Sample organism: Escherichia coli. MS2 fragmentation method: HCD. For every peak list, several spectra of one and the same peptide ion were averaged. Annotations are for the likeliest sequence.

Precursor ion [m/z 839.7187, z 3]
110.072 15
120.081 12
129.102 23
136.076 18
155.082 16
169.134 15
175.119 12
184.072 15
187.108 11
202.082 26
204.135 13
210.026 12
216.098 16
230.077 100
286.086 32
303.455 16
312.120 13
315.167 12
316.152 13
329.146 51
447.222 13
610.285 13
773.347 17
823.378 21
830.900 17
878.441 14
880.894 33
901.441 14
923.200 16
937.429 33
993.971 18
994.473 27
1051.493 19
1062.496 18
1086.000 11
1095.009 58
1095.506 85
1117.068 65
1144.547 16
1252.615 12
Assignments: y2 +GK 204.135, y4 +NE 447.222, y5 +Y 610.285, y6 +Y 773.347, y7 +K 901.441, y13 2+ 823.378, y14 2+ +D 880.894, y15 2+ +I 937.429, y16 2+ +L 993.971, y17 2+ +D 1051.493, y18 2+ +S 1095.009, y19 2+ +V 1144.547, b2 +ND 230.077, b3 +V 329.146, y1-H2O 129.102, y2-NH3 187.108, y3-H2O 315.167, y3-NH3 316.152, y18-H2O 2+ 1086.000, b3-NH3 312.120, a2 202.082, imm. H 110.072, imm. Y 136.076, y16 2+ isotope 994.473, y18 2+ isotope 1095.506
Peptide call: NDVSDLIDYDDHTLKYYNEGK (prob. 0.99)
Mods: none | Molecular formula: C110H161N27O41 | Intensity explained: 70% | Bonds covered: 12 of 20 | Protein: Vitamin B12 transporter BtuB (btuB, P06129) | Residues: 458-478 | Species: Escherichia coli